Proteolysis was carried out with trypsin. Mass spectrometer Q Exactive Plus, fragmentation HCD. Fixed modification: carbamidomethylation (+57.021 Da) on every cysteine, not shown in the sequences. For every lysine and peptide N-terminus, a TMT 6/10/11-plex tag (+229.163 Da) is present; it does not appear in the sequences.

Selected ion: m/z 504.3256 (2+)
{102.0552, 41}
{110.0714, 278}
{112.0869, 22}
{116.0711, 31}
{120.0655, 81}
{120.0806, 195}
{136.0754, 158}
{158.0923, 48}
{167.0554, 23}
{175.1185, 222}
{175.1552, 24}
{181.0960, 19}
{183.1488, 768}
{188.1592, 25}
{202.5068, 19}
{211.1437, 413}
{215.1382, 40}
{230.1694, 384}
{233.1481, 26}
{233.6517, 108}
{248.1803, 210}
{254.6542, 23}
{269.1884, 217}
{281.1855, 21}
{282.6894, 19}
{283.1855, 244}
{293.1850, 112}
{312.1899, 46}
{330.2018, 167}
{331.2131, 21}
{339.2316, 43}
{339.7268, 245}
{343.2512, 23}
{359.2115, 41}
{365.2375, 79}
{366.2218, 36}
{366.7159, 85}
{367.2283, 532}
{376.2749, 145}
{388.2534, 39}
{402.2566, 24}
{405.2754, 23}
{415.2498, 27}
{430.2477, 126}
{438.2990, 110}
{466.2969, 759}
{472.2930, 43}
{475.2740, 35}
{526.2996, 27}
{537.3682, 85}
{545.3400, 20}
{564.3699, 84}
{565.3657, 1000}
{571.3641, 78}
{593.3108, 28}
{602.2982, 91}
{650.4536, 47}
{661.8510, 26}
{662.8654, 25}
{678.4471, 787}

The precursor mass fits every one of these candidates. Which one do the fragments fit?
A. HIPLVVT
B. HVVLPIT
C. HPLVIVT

The peptide is HVVLPIT (B). The b and y ion matches total 2 for A, 9 for B and 2 for C.

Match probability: 99%
Peak identities:
120.0655	y1
233.1481	y2
330.2018	y3
367.2283	b1
466.2969	b2
565.3657	b3
678.4471	b4
339.7268	b4^2
388.2534	b5^2
102.0552	y1-H2O
215.1382	y2-H2O
312.1899	y3-H2O
339.2316	a1
438.2990	a2
537.3682	a3
650.4536	a4
183.1488	LP-CO internal
211.1437	LP internal
110.0714	immonium H
230.1694	intact tag